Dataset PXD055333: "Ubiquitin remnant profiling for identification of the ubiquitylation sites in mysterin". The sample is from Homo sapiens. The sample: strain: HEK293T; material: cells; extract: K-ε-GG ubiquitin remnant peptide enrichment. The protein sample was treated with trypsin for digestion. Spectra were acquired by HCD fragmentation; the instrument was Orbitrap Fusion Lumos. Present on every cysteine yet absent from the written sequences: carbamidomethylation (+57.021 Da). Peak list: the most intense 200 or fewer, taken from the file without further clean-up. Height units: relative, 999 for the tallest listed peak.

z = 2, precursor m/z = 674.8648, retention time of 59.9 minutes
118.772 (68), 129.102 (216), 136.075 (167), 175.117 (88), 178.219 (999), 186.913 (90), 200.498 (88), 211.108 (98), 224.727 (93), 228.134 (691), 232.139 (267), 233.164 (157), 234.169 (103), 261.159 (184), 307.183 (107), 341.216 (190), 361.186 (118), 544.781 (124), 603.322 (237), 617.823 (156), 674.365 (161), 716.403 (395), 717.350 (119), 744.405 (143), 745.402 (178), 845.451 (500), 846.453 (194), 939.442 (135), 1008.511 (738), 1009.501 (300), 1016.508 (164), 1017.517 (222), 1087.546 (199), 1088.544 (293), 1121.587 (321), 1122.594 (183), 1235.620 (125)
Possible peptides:
1) LNLYELK(+114.04)EGR	99%
Elemental formula: C59H97N17O19
Theoretical neutral mass: 1347.7147 Da
Share of listed intensity explained: 50%
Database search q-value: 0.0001
From protein: Proteasome subunit beta type-3 (PSMB3, P49720)
Position in protein: 71-80
Taxon: Homo sapiens
Order taken from the database: none
Peaks accounted for:
m/z 136.075: Y immonium
m/z 175.117: y1
m/z 211.108: b2-17
m/z 228.134: b2
m/z 232.139: y2
m/z 341.216: b3
m/z 361.186: y3
m/z 603.322: y4
m/z 716.403: y5
m/z 845.451: y6
m/z 846.453: y6+i
m/z 1008.511: y7
m/z 1121.587: y8
m/z 1122.594: y8+i
m/z 1235.620: y9